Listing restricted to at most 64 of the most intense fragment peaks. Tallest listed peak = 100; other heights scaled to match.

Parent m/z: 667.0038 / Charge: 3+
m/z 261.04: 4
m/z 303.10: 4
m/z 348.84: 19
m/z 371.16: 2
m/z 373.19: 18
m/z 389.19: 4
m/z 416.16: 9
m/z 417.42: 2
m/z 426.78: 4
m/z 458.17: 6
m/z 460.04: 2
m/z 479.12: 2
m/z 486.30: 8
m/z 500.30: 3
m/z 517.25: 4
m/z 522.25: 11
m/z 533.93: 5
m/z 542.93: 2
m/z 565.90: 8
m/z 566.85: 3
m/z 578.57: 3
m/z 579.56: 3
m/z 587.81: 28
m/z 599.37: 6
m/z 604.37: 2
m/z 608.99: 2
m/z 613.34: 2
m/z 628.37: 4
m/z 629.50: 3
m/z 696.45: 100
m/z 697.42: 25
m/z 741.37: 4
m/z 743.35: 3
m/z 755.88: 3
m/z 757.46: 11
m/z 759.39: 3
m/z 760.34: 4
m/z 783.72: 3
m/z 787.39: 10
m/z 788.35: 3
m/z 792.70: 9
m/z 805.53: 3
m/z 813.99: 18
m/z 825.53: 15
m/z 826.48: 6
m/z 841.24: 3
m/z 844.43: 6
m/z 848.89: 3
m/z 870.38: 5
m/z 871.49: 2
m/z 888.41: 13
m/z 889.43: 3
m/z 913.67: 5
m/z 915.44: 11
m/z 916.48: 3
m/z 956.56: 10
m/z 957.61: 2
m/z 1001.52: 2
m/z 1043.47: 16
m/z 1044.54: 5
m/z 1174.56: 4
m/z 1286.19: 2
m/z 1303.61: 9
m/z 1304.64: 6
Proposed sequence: [Acetyl]-MEIKDQGAQMEPLLPTR (confidence 99%)
Formula: C85H143N23O28S2 | Calculated mass: 1997.9914 Da | Share of listed intensity explained: 77% | Order taken from the database: K4-Q6, P15-R17
Peaks accounted for: {"373.19": "y3", "486.30": "y4", "599.37": "y5", "696.45": "y6", "348.84": "y6^2", "825.53": "y7", "956.56": "y8", "542.93": "y9^2", "792.70": "y14^2", "848.89": "y15^2", "913.67": "y16^2", "303.10": "b2", "416.16": "b3", "787.39": "b6", "844.43": "b7", "915.44": "b8", "458.17": "b8^2", "1043.47": "b9", "522.25": "b9^2", "1174.56": "b10", "587.81": "b10^2", "1303.61": "b11", "757.46": "b13^2", "813.99": "b14^2", "759.39": "a6", "697.42": "y6 13C", "788.35": "b6 13C", "916.48": "b8 13C", "957.61": "y8 13C", "1044.54": "b9 13C", "1304.64": "b11 13C"}

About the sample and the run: Organisms in this study: Mus musculus and Rattus norvegicus. Experimental condition: material: brain membrane fraction; treatment: affinity purification with anti-TAFA2; method: Orbitrap Elite, CID top10. Peptides were generated by digestion with trypsin. Precursor fragmentation: CID. Fragments were measured at unit resolution, so match them within 0.5 m/z.